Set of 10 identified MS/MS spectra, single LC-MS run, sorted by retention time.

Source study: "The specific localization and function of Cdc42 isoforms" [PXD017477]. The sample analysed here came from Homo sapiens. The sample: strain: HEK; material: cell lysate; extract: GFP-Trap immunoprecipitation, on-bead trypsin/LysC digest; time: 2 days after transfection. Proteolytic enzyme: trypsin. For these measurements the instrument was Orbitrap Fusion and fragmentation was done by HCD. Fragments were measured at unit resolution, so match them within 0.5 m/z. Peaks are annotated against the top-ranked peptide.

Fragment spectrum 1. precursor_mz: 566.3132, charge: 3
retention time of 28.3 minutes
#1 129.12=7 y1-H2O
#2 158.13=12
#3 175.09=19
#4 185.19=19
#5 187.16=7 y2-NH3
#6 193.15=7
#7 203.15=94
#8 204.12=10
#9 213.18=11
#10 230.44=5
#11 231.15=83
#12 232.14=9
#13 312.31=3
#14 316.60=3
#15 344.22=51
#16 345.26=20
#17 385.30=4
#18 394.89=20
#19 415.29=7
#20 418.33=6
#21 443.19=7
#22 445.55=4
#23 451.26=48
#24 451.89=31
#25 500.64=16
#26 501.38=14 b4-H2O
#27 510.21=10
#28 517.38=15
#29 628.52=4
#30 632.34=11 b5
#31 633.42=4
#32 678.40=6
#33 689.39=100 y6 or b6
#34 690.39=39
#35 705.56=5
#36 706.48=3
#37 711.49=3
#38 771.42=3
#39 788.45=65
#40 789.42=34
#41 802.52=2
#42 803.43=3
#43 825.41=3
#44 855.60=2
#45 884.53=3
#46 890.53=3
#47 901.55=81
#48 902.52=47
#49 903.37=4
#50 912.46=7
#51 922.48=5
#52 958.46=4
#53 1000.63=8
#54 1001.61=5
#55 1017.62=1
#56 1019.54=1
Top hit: YLELLGYRKEDLGK
Estimated probability: 90%

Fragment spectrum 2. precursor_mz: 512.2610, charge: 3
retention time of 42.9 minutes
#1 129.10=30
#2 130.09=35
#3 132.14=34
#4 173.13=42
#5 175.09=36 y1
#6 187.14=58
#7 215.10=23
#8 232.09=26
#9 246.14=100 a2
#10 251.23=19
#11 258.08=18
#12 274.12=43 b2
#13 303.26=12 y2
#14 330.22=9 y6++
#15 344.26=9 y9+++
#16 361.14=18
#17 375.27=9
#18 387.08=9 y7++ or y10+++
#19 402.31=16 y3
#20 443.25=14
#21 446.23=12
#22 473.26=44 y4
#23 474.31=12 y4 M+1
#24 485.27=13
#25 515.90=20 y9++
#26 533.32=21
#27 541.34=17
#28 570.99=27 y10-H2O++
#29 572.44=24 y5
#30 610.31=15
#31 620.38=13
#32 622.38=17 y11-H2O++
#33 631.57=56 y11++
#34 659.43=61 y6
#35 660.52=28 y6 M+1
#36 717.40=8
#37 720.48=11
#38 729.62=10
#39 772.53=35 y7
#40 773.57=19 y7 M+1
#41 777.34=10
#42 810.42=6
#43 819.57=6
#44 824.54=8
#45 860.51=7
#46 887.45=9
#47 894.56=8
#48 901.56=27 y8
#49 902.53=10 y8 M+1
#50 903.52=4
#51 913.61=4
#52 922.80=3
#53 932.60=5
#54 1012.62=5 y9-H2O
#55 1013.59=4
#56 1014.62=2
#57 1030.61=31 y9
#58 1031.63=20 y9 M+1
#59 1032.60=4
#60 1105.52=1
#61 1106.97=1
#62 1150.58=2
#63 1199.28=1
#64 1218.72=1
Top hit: SWCQEELSVAVKR
Estimated probability: 90%

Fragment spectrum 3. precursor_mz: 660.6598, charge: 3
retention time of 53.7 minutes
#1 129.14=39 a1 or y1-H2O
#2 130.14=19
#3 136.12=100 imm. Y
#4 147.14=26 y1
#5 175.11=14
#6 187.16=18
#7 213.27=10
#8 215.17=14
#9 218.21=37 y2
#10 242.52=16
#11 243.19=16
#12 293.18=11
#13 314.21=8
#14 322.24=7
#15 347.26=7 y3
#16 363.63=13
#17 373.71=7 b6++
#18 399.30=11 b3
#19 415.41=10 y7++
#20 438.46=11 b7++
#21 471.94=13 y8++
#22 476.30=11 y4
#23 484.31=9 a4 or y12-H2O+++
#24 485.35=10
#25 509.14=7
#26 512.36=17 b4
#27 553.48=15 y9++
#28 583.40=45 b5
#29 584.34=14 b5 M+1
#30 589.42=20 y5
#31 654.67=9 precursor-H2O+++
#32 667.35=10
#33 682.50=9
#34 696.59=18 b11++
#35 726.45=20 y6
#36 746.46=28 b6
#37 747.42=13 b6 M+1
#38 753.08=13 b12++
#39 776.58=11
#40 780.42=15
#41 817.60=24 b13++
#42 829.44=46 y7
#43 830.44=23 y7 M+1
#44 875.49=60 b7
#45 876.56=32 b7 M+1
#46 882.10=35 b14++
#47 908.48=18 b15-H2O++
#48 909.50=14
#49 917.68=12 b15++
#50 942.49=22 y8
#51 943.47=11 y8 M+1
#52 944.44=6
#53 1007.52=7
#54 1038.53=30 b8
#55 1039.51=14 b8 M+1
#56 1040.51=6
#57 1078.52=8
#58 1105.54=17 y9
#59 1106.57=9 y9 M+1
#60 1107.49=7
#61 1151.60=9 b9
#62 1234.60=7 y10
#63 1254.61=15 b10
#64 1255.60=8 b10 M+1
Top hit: RQNIAYEYLCHLEEAK
Estimated probability: 90%

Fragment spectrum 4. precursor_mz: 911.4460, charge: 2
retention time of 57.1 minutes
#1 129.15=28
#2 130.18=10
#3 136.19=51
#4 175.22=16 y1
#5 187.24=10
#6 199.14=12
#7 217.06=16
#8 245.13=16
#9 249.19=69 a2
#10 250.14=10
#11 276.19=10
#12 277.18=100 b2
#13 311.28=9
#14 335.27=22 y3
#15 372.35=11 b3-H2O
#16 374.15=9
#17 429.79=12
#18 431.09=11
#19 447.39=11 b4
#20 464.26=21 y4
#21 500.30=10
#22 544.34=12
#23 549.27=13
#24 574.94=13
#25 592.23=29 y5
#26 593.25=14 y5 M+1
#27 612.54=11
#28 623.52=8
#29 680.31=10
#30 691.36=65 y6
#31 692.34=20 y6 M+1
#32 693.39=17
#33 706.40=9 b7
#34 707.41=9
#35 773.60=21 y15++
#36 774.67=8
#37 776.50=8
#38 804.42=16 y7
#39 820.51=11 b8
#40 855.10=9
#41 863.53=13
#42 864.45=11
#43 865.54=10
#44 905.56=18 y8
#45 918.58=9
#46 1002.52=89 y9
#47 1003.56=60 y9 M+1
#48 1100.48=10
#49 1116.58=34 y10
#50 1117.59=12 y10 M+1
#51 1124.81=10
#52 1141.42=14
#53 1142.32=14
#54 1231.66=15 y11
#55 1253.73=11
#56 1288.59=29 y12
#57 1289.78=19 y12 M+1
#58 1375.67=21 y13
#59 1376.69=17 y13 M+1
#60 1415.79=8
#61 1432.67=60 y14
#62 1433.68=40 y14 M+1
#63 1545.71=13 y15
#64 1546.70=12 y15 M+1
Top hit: YLIGSGDNPTIVQEGCR
Estimated probability: 90%

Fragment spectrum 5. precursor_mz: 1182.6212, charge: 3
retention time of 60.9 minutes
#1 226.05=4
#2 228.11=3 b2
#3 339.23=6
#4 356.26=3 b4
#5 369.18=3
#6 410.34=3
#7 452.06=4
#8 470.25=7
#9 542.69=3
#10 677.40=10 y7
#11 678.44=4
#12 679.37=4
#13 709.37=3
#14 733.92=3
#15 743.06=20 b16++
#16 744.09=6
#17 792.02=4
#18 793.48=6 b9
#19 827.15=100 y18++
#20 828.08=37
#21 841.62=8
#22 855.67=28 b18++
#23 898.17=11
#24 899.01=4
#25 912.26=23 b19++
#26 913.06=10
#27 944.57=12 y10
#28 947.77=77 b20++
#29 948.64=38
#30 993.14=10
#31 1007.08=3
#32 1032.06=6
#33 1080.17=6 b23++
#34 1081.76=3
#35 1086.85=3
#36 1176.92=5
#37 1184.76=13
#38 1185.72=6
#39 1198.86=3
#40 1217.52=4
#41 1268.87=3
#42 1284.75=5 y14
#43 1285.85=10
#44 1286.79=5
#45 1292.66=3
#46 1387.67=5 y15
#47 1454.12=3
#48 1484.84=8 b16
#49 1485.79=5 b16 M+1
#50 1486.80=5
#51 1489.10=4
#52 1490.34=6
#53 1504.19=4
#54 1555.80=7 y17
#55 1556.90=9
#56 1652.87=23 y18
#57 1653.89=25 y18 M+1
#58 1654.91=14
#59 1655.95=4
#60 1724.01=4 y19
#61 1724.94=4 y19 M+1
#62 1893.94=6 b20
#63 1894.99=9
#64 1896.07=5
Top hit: ARGAPSPGVLGPHASEPQLAPPACTPAAPAVPGPPGPR
Estimated probability: 90%

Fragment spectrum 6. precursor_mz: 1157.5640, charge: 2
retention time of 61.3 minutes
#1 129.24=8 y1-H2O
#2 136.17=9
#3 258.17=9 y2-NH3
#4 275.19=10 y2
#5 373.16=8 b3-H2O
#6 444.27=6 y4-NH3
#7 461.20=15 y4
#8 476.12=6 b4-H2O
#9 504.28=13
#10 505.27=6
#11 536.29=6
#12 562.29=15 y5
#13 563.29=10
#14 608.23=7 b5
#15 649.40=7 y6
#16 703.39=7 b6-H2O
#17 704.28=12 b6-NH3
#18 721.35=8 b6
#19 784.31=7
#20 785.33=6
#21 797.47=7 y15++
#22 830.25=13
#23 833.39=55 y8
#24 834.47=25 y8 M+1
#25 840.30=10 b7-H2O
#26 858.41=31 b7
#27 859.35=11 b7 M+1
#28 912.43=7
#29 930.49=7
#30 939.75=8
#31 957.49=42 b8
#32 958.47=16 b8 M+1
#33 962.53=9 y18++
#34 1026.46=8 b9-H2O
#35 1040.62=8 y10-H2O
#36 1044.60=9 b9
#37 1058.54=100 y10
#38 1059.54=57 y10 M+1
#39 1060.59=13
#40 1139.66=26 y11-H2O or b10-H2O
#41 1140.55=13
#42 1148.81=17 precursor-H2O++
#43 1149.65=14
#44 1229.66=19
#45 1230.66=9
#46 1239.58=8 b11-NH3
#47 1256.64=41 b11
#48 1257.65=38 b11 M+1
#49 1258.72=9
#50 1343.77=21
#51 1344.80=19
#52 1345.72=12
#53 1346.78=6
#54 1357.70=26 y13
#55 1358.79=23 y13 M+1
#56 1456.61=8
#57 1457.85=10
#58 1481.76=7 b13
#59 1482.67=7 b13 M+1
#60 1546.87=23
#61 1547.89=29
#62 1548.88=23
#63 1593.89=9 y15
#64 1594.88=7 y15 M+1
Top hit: ENFCNIHVSLVPQPSSTGEQK
Estimated probability: 90%

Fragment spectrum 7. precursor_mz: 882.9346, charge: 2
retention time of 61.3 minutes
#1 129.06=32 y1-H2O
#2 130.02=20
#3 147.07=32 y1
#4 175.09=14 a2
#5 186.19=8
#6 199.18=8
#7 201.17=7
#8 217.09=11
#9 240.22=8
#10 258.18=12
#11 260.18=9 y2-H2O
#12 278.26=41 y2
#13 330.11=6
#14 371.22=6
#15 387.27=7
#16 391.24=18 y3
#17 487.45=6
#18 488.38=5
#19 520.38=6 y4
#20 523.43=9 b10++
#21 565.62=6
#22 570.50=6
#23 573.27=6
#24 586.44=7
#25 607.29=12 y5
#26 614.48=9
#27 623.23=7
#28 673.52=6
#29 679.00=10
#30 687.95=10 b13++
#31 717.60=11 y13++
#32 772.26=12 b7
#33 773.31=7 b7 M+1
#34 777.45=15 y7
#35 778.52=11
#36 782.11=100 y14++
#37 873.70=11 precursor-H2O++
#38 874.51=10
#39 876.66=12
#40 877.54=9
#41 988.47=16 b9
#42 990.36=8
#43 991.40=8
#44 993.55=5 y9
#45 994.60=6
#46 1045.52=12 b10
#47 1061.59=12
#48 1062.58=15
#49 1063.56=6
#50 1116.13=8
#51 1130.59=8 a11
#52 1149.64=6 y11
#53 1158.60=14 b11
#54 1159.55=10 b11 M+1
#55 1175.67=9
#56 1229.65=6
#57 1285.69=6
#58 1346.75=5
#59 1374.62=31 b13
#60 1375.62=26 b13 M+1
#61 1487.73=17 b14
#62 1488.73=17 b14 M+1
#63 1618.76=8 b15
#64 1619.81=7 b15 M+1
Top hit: SDERQGVCIGLSEIMK
Estimated probability: 90%

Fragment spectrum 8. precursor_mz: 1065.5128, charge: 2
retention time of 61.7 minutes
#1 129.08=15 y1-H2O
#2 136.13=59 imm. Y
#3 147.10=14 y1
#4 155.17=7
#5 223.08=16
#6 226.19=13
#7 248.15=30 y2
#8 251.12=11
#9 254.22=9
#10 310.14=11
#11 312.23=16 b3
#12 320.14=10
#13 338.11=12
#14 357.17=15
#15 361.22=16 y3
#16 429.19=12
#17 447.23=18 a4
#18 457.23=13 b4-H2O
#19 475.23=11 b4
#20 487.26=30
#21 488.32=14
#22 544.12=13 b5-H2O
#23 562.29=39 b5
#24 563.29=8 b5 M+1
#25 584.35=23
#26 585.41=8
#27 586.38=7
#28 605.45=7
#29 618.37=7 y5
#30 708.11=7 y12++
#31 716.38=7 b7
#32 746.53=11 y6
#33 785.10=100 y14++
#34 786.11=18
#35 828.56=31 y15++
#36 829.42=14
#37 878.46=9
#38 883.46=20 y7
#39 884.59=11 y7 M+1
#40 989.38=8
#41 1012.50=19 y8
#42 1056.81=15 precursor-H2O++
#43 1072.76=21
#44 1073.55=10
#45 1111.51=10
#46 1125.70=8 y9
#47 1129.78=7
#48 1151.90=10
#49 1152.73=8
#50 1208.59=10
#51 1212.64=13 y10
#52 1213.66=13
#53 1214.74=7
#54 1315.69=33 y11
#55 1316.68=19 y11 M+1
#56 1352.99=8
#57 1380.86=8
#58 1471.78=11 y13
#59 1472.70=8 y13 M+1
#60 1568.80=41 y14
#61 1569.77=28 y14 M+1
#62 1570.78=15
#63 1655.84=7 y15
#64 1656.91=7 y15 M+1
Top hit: [-17.0265]-QISYSPGVCSIEHQQEITK
Estimated probability: 90%

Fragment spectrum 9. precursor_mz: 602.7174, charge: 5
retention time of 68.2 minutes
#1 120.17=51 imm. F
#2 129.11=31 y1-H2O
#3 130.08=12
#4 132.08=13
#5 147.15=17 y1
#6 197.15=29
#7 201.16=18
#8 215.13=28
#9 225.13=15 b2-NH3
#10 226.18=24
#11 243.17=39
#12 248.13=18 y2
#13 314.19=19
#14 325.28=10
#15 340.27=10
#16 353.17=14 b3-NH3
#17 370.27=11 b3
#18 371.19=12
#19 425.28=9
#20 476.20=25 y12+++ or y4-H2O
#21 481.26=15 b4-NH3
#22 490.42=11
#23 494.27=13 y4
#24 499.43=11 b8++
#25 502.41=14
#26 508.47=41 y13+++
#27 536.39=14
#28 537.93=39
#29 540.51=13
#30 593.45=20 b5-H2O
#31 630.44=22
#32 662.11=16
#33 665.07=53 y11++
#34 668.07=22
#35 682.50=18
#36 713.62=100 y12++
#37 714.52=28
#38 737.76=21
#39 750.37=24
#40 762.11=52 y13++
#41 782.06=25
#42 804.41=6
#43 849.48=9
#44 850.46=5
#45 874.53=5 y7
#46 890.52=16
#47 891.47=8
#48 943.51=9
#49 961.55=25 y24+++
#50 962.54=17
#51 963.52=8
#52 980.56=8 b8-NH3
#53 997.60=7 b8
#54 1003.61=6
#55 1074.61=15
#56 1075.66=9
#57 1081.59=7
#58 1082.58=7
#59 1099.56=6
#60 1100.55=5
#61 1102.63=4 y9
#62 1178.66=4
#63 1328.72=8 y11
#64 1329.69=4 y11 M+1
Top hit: QLQQLEKELETFPPPEDLHDKFVTK
Estimated probability: 99%

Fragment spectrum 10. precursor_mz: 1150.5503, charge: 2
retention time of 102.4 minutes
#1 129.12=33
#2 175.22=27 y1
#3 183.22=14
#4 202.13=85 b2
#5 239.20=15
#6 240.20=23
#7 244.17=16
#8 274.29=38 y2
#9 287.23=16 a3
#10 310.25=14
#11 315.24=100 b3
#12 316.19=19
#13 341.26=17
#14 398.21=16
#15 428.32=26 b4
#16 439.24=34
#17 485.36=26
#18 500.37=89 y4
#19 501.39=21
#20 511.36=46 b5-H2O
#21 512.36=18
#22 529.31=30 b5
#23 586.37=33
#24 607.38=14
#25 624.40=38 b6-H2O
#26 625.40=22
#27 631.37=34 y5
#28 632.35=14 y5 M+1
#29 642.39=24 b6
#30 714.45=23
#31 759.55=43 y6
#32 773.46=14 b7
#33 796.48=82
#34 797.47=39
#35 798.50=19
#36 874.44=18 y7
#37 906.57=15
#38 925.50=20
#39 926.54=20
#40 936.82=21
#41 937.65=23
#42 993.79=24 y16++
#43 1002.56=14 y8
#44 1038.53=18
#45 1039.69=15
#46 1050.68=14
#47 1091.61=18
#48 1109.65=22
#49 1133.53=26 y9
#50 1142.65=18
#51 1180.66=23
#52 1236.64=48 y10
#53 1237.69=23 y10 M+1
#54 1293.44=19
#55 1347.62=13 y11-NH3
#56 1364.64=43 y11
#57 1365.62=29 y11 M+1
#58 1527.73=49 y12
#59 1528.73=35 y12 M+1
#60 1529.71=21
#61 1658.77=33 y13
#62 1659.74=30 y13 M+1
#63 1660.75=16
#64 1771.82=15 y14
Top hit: SNILTLMYQCMQDKMPEVR
Estimated probability: 90%